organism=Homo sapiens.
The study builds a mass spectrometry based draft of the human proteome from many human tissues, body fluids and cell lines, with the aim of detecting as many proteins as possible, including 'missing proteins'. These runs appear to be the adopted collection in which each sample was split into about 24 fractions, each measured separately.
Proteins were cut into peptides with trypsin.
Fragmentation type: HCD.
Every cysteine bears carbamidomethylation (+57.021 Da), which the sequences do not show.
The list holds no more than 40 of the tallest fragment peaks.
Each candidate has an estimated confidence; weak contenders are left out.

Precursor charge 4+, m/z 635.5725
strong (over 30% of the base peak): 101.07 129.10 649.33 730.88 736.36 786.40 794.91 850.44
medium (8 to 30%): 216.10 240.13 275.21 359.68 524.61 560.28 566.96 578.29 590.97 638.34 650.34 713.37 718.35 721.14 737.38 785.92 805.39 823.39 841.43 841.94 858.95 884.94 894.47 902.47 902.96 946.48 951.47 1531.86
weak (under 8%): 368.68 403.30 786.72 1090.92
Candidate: KQFSSASSQQGQEEKEEDLKKK
Match probability: 0.90
Competing matches: none close
Elemental formula: C106H175N31O41; Calculated mass: 2538.2562 Da; Precursor error: +1.9 ppm; Protein: Translation initiation factor eIF2B subunit gamma (EIF2B3, Q9NR50); Location: 235-256; Taxon: Homo sapiens; Measured neutral mass: 2538.261 Da; Residues the ladder does not order: K1-S5, G11-Q12, E13-L19
Peak assignments:
101.07 immonium Q
129.10 y1-H2O
216.10 SQ internal
240.13 b2-NH3
275.21 y2
359.68 b7-H2O(2+)
368.68 b7(2+)
403.30 y3
560.28 b5-H2O
578.29 b5
638.34 y10(2+)
649.33 b6
718.35 b7-H2O
730.88 y12(2+)
736.36 b7
785.92 y13-H2O(2+)
786.40 y13-NH3(2+)
794.91 y13(2+)
805.39 b8-H2O
823.39 b8
850.44 y14-NH3(2+)
858.95 y14(2+)
902.47 y15(2+)
951.47 b9